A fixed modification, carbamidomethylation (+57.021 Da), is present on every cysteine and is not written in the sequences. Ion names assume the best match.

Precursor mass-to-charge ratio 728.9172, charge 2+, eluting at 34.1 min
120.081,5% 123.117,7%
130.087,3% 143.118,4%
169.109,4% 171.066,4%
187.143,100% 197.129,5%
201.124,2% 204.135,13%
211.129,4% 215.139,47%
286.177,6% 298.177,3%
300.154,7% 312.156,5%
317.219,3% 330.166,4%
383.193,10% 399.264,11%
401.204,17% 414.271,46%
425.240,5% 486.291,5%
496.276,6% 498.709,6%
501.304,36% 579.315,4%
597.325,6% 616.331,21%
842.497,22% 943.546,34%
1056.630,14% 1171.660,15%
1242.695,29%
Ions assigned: none
Interpretation: unidentified

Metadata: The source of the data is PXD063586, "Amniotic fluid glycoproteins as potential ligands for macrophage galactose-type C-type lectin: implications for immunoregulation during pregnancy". Sample source (organism): Homo sapiens. Experimental condition: material: amniotic fluid. Digestion protease: trypsin. For these measurements the instrument was Orbitrap Exploris 480.